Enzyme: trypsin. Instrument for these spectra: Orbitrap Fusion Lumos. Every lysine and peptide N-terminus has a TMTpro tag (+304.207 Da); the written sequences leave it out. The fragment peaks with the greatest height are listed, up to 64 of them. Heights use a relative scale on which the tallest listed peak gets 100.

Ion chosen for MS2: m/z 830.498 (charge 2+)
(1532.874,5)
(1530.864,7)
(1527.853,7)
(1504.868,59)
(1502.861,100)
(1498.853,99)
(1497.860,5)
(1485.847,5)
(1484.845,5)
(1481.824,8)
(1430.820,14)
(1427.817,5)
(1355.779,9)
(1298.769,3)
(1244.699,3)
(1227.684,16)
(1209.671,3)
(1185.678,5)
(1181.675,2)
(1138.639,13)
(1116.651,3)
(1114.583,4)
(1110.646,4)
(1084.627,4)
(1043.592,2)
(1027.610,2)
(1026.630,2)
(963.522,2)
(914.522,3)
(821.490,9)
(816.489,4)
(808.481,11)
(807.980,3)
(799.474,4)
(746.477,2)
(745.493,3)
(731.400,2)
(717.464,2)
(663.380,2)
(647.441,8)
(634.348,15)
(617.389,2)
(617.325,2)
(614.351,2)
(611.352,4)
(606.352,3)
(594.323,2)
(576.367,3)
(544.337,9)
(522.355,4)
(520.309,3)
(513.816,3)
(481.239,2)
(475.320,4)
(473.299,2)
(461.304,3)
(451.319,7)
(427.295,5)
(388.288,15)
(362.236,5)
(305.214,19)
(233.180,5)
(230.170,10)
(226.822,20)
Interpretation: GLTGLGLAEAK with a sodium ion in place of a proton (+21.982 Da); the site is not settled
P(correct): 0.40
Runners-up: none in contention
Precursor neutral mass: 1658.981 Da
Fragment matches: {"305.21": "intact tag", "1138.64": "b9", "821.49": "precursor-H2O 2+", "451.32": "y1", "1185.68": "y9", "362.24": "b1", "1084.63": "y8", "1110.65": "a9", "522.36": "y2", "475.32": "b2", "914.52": "y6", "1209.67": "b10", "576.37": "b3", "1298.77": "y10", "1027.61": "y7", "746.48": "b5", "1181.68": "a10"}